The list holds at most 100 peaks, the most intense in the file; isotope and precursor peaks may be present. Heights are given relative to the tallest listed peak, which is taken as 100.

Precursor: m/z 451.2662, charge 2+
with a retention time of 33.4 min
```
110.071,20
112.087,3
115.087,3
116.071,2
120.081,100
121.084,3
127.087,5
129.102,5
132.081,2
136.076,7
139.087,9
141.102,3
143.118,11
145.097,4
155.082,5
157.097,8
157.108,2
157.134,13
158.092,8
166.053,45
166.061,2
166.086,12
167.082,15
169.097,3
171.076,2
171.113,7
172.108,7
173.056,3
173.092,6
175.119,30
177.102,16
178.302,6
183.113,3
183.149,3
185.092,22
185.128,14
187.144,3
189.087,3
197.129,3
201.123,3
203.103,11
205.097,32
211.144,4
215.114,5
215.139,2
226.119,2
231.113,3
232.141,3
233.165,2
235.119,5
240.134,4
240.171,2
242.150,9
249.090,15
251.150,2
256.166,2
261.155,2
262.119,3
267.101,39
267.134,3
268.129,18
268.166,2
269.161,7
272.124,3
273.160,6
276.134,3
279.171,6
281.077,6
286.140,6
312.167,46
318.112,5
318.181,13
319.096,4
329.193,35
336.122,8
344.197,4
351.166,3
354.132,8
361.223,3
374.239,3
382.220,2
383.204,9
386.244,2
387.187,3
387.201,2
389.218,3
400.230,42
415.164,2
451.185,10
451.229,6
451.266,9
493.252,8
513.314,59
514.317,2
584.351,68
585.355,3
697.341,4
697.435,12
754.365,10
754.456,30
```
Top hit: FGLALAPGR - 0.99
Modifications: none
Chemical formula: C42H68N12O10
Calculated mass: 900.5181 Da
Mass error: -0.3 ppm
Matched intensity: 59%
Cleavages seen: 8 of 8
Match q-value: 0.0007
Species: Scylla paramamosain
Observed mass: 900.518 Da
Peak annotations: y1 at 175.119 | y2 at 232.141 | y3 at 329.193 | y4 at 400.230 | y5 at 513.314 | y6 at 584.351 | y7 at 697.435 | y8 at 754.456 | b2 at 205.097 | b3 at 318.181 | b4 at 389.218 | y1-18 at 157.108 | y1-17 at 158.092 | y2-17 at 215.114 | y3-17 at 312.167 | y4-18 at 382.220 | y4-17 at 383.204 | a2 at 177.102 | a4 at 361.223 | prec^2 at 451.266 | int PG-28 at 127.087 | int AP-28 at 141.102 | int GL-28 at 143.118 | int PG at 155.082 | int LA-28 at 157.134 | int AP at 169.097 | int GL at 171.113 | int LA at 185.128 | int APG at 226.119 | int GLA at 242.150 | int ALA at 256.166 | immonium R-17 at 112.087 | immonium F at 120.081 | immonium F iso1 at 121.084 | y5 iso1 at 514.317 | y6 iso1 at 585.355

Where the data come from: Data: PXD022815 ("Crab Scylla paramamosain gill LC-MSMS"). The biological material was derived from Scylla paramamosain. Gill proteins extracted with 8 M urea and sonication, cleaned up, separated by SDS-PAGE in five fractions, in-gel trypsin digestion, fractions pooled; C18 nanoLC with 194 min gradient on Orbitrap Fusion Lumos, DDA HCD; MaxQuant LFQ. The protease here was trypsin. The mass spectrometer used was Orbitrap Fusion Lumos, with HCD as the fragmentation method.